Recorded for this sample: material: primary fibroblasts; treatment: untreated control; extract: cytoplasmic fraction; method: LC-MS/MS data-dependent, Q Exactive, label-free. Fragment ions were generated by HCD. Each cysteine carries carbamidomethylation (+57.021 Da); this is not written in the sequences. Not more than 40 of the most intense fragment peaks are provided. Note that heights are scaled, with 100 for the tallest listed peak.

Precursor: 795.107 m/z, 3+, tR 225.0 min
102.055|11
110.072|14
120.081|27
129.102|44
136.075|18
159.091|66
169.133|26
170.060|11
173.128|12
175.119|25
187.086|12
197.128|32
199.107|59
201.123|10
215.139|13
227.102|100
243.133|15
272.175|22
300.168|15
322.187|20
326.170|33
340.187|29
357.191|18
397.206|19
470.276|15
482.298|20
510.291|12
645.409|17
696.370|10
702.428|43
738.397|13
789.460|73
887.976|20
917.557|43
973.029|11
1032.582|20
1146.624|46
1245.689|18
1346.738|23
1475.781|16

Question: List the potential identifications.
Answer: VPELGLWLETVNDKSGPLIFR, 0.99

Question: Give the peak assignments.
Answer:
- 102.055: immonium E
- 120.081: immonium F
- 159.091: immonium W
- 169.133: a2
- 173.128: TV-CO internal
- 175.119: y1
- 197.128: b2
- 199.107: PE-CO internal
- 201.123: TV internal
- 215.139: EL-CO internal
- 227.102: PE internal
- 243.133: EL internal
- 272.175: LW-CO internal
- 300.168: LW internal
- 322.187: y2
- 326.170: b3
- 340.187: PEL internal
- 357.191: GLW internal
- 397.206: PELG internal
- 470.276: LGLW internal
- 510.291: PELGL internal
- 645.409: y5
- 696.370: PELGLW internal
- 702.428: y6
- 738.397: y13++
- 789.460: y7
- 887.976: y15++
- 917.557: y8
- 973.029: y17++
- 1032.582: y9
- 1146.624: y10
- 1245.689: y11
- 1346.738: y12
- 1475.781: y13